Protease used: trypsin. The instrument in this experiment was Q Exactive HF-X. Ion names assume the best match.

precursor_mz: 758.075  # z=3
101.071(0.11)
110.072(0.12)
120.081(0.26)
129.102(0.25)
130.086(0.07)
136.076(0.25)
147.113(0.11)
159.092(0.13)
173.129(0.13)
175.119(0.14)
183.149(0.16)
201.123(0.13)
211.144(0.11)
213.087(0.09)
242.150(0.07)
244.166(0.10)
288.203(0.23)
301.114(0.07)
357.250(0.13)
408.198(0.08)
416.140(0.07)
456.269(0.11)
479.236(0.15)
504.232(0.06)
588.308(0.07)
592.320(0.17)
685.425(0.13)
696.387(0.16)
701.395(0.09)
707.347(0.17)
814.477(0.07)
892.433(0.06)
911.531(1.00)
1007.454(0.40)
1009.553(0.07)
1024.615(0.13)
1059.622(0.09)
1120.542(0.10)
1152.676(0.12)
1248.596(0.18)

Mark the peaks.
{"y_1 +R": 175.119, "y_2 +L": 288.203, "y_5 +QGD": 588.308, "y_6 +L": 701.395, "y_7 +L": 814.477, "y_8 +P": 911.531, "y_8^2": 456.269, "y_9 +I": 1024.615, "y_10 +Q": 1152.676, "b_5": 408.198, "b_6 +A": 479.236, "b_7 +L": 592.320, "b_8 +D": 707.347, "b_10 +GQ": 892.433, "b_11 +D": 1007.454, "b_11^2": 504.232, "b_12 +I": 1120.542, "b_13 +Q": 1248.596, "IP-CO internal": 183.149, "IP internal": 211.144, "IQ internal": 242.150, "DGQ internal": 301.114, "DGQD internal": 416.140, "imm Q": 101.071, "imm H": 110.072}

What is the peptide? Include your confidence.
HGGGVALDGQDIQIPLLQGDLR (confidence 0.99)

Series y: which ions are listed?
y1, y2, y5, y6, y7, y8, y9 and y10.

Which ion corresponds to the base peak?
Ion: y_8. m/z: 911.531. Corresponds to the last 8 residues (PLLQGDLR), charge 1+.

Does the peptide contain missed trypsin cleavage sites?
Count: 0.

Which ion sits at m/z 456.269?
It is y_8^2 at m/z 456.269: the last 8 residues (PLLQGDLR), charge 2+.